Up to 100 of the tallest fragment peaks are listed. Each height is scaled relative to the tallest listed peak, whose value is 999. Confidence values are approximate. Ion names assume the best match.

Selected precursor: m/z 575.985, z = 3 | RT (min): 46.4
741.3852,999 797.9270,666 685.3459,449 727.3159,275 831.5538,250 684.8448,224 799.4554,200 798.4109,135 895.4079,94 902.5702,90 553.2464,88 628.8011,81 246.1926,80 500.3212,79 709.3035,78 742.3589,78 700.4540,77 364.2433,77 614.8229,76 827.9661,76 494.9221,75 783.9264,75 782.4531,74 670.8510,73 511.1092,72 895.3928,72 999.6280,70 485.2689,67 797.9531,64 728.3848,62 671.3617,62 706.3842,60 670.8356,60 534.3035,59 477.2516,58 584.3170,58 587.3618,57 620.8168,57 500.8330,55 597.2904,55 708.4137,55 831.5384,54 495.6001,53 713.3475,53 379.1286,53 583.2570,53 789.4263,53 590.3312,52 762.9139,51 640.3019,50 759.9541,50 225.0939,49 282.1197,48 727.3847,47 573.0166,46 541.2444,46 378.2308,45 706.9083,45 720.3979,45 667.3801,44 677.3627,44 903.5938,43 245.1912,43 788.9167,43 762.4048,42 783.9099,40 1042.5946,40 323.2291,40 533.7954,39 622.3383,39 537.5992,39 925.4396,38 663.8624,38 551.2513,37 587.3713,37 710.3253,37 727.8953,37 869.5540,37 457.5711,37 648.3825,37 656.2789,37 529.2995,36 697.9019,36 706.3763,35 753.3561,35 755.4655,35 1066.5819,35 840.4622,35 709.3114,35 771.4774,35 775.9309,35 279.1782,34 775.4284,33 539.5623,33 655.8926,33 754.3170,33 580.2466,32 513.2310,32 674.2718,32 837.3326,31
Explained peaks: y7 (831.5384), y8 +A (902.5702), y9 +P (999.6280), y9++ (500.3212), y11++ +SS (587.3618), y12++ +H (655.8926), y14++ +WT (799.4554), y15++ +G (827.9661), b5 (553.2464), b7 +SS (727.3159), b9 +PA (895.4079), b13++ (684.8448), b14++ +L (741.3852), b15++ +L (797.9270), y13-NH3++ (697.9019), b7-H2O (709.3035), b11-H2O++ (541.2444), b15-H2O++ (788.9167), b15-NH3++ (789.4263)
Possible peptides:
#1 AGWTHSSPAGFRLLLL | 99%
PTMs: none
Monoisotopic mass: 1724.9362 Da
Cleavages seen: 10 of 15
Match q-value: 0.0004
Taxon: Mus musculus
Order not shown by the fragments: W3-T4, G10-L13

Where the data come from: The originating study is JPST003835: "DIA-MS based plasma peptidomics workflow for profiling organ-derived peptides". The sample was taken from Mus musculus. Recorded for this sample: material: liver; extract: endogenous peptide extract. These peptides were analyzed without prior protease digestion. Acquisition was done on timsTOF HT.